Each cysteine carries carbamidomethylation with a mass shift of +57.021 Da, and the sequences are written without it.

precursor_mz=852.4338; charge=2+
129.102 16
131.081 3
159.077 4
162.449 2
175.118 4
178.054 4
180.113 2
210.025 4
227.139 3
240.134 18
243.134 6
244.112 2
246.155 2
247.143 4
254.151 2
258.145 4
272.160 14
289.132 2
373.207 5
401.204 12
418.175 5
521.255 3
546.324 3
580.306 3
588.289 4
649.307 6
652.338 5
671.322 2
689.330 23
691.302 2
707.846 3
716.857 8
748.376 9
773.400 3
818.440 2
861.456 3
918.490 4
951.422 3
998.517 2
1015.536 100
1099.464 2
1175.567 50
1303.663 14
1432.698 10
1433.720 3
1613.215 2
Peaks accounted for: {"y1": 175.118, "y4": 521.255, "y5": 649.307, "y6": 748.376, "y7": 861.456, "y8": 918.490, "y9": 1015.536, "y10": 1175.567, "y10^2": 588.289, "y11": 1303.663, "y11^2": 652.338, "y12": 1432.698, "y12^2": 716.857, "y13^2": 773.400, "b2": 159.077, "b3": 272.160, "b4": 401.204, "b6": 689.330, "y2-NH3": 289.132, "y9-NH3": 998.517, "y12-H2O^2": 707.846, "b3-H2O": 254.151, "b6-H2O": 671.322, "a2": 131.081, "a4": 373.207, "int EK-H2O": 240.134, "int IE": 243.134, "int EK": 258.145, "int EKC": 418.175}
Best match: SAIEKCPGLVQTNMR (confident, 99%)
Modifications: only the fixed ones
Formula: C70H122N22O23S2
Calculated mass: 1702.8495 Da
Error: +2.1 ppm
Backbone bonds with an ion: 11 of 14
Measured neutral mass: 1702.853 Da
Order not shown by the fragments: S1-A2, T12-M14

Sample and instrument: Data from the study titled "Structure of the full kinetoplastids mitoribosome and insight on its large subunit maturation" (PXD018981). The study's record names Leishmania tarentolae and Trypanosoma cruzi cruzi. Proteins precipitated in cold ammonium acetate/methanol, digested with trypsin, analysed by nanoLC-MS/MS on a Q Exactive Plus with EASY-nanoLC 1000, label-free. The enzyme used for digestion was trypsin.